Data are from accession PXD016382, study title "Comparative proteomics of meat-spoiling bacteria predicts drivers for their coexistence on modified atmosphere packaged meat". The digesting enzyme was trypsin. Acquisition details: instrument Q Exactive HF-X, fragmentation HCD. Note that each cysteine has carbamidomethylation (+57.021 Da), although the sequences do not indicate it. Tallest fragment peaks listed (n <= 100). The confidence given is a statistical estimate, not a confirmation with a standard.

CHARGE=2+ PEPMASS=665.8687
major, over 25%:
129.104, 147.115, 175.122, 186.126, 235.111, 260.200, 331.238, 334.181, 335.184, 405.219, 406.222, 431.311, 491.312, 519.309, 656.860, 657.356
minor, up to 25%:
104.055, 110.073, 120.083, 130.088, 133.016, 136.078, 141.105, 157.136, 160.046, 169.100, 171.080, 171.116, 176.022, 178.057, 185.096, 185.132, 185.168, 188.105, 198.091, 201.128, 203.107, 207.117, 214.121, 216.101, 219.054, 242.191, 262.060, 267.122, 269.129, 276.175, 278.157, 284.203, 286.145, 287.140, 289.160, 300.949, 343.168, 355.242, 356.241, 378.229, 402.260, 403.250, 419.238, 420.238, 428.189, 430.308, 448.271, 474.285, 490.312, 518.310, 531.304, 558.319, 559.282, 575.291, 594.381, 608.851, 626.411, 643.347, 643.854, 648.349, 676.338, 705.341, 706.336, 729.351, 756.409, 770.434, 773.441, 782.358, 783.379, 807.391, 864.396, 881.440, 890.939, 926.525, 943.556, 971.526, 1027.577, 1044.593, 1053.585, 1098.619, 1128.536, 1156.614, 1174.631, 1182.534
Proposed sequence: NTATGILEEARR
Estimated confidence: firm
Chemical formula: C54H95N19O20 | Calculated monoisotopic mass: 1329.7001 Da | Matched intensity: 19% | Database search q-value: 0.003 | From protein: Ribonuclease Y (rny, A0AAW8RCZ2) | Organism: Carnobacterium divergens | Observed mass: 1329.723 Da | Stretches of unproven order: G5-I6, L7-E8, A10-R11
Annotation:
- y1 +R, 175.122
- y3 +AR, 402.260
- y4 +E, 531.304
- y6 +LE, 773.441
- y8 +GI, 943.556
- y9 +T, 1044.593
- y10++ +A, 558.319
- y11++ +T, 608.851
- b2 +NT, 216.101
- b3 +A, 287.140
- b11, 1156.614
- y6-NH3, 756.409
- y8-NH3, 926.525
- y9-NH3, 1027.577
- y10-NH3, 1098.619
- b2-H2O, 198.091
- b3-H2O, 269.129
- b5-NH3, 428.189
- a2, 188.105
- precursor-H2O++, 656.860
- precursor-NH3++, 657.356